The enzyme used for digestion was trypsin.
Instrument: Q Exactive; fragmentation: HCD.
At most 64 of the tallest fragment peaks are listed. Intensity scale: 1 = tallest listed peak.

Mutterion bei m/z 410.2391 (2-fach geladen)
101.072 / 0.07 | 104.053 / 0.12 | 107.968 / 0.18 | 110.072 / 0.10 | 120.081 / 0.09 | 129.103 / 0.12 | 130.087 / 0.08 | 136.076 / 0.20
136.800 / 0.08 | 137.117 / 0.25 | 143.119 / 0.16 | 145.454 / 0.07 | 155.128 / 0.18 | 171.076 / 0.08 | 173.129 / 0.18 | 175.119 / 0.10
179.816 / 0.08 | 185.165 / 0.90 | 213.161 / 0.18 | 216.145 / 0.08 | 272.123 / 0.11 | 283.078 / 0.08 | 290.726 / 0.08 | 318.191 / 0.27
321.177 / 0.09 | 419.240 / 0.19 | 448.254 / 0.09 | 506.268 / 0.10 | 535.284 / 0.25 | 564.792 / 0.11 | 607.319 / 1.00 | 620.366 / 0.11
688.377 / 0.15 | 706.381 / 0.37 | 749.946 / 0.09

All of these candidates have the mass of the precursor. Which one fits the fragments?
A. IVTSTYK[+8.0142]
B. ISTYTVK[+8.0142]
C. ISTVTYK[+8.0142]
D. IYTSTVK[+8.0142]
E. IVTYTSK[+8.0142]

It's A: IVTSTYK[+8.0142].

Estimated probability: 99%
Peak identities: 607.319: y(5); 185.165: a(2); 706.381: y(6); 318.191: y(2); 137.117: y(1)-18; 136.076: imm. Y; 419.240: y(3); 155.128: y(1); 213.161: b(2); 688.377: y(6)-18; 506.268: y(4)